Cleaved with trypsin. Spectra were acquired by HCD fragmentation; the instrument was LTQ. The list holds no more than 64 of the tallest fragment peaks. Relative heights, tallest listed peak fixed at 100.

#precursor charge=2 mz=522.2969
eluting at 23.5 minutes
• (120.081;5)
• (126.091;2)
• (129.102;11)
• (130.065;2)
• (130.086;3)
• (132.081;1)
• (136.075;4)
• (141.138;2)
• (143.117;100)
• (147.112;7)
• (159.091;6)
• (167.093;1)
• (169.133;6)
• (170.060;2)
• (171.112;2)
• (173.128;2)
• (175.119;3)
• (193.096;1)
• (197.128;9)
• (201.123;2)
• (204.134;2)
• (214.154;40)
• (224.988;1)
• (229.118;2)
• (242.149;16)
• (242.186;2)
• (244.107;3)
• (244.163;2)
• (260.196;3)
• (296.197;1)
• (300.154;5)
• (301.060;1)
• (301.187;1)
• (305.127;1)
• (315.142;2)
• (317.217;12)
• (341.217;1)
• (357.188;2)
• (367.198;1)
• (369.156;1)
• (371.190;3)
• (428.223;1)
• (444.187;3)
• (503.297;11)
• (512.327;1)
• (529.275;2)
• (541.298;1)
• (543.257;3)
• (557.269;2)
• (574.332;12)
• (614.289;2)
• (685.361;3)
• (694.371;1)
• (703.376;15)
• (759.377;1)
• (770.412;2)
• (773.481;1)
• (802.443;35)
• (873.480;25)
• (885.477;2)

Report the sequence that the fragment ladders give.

The neutral mass of the precursor (m/z 522.2969, 2+) is 1042.579 Da.

Beginning at water plus a proton (19.018), read the y ions from the C-terminus:
y1 147.112: +128.094 = K
y2 260.196: +113.084 = L/I
y3 317.217: +57.021 = G
y4 503.297: +186.080 = W
y5 574.332: +71.035 = A
y6 703.376: +129.044 = E
y7 802.443: +99.067 = V
y8 873.480: +71.037 = A
From: last y ion; to: whole peptide (MH+); difference: 170.11 = L/I with the terminal +57.02

b ladder from the N-terminus, baseline proton = 1.007:
b1 171.112: +170.105 = L/I with the terminal +57.02
b2 242.149: +71.037 = A
b3 341.217: +99.068 = V
b5 541.298: +200.081 = possibly A + E

The peptide in the match is [Carbamidomethyl]-LAVEAWGLK, at 1042.581 Da by calculation. The mass differences alone cannot distinguish L from I.

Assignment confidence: 85%
Assignments:
129.102 y1-H2O
130.086 y1-NH3
143.117 a1
147.112 y1
159.091 W immonium
171.112 b1
201.123 VE-CO internal
214.154 a2
229.118 VE internal
242.149 b2
242.186 y2-H2O
244.107 WG internal
260.196 y2
300.154 AVE internal
315.142 AWG internal
317.217 y3
341.217 b3
357.188 WGL internal
371.190 AVEA internal
444.187 EAWG internal
503.297 y4
541.298 b5
574.332 y5
685.361 y6-H2O
703.376 y6
802.443 y7
873.480 y8